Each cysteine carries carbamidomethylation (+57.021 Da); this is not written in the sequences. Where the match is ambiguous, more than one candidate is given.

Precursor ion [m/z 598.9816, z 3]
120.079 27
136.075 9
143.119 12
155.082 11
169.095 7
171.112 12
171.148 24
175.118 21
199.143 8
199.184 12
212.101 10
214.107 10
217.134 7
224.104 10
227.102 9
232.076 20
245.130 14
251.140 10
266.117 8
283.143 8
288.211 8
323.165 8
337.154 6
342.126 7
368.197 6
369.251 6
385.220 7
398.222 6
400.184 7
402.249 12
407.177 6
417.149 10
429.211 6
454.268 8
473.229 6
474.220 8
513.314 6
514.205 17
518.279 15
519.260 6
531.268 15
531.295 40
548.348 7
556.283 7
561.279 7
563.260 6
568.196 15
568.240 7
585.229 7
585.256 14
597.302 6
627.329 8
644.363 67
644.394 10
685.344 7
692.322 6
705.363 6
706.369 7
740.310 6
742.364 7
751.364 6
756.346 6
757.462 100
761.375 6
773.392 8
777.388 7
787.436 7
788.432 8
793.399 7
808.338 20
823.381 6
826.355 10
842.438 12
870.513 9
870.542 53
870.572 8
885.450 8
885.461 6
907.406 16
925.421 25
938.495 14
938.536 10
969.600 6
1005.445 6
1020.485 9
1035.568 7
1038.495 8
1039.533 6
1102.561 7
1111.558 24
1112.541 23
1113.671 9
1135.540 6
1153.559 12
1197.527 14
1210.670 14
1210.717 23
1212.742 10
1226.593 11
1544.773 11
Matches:
#1 ACANPAPGSVILLENLR (firm)
Monoisotopic mass: 1793.9458 Da
Intensity explained: 40%
Bond coverage: 12 of 16
Measured neutral mass: 1793.923 Da
Order not fixed by the main ion series: A1-C2, A3-N4, G8-S9, N15-L16
Matched peaks: 175.118 -> y1 +R, 402.249 -> y3 +NL, 531.295 -> y4 +E, 644.363 -> y5 +L, 757.462 -> y6 +L, 870.542 -> y7 +I, 969.600 -> y8 +V, 1113.671 -> y10 +GS, 1210.717 -> y11 +P, 232.076 -> b2 +AC, 417.149 -> b4 +AN, 514.205 -> b5 +P, 585.256 -> b6 +A, 826.355 -> b9 +PGS, 925.421 -> b10 +V, 1038.495 -> b11 +I, 385.220 -> y3-NH3, 808.338 -> b9-H2O, 907.406 -> b10-H2O, 1020.485 -> b11-H2O, 454.268 -> PGSVI internal

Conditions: Species in the dataset: Pan troglodytes and Pongo pygmaeus. The sample: material: sperm cells. Digested with trypsin. Measurements were performed with Orbitrap Fusion as the instrument.